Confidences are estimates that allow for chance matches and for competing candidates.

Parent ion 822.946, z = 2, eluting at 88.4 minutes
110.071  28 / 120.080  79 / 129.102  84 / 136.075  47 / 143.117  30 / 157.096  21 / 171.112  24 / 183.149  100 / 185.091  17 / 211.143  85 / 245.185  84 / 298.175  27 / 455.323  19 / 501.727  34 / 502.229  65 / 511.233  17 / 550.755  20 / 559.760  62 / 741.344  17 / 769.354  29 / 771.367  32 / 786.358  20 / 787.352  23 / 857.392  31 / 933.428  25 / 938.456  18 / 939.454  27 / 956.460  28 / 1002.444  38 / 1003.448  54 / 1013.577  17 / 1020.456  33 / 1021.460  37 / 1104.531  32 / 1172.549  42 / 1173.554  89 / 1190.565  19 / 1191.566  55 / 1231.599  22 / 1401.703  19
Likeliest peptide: VAPSFMHSVFSPILL (0.90)
Mods: none; Intensity explained: 28%; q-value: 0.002; Species: Homo sapiens; Observed mass: 1643.877 Da
Explained peaks: y(2) (245.185), y(4) (455.323), b(2) (171.112), b(8) (857.392), b(9) (956.460), b(11) (1190.565), b(9)-H2O (938.456), b(11)-H2O (1172.549), a(2) (143.117), internal-SPI (298.175), Imm-H (110.071), Imm-F (120.080)

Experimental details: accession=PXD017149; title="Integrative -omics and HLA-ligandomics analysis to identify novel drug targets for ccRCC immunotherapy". The sample was prepared from Homo sapiens. Sample details: material: tumor tissue; clinical group: clear cell renal cell carcinoma; extract: HLA class II peptides (Tü39 and L243 immunoprecipitation). Peptides analyzed as is, no protease digest. Note that the data were acquired on LTQ Orbitrap with HCD fragmentation.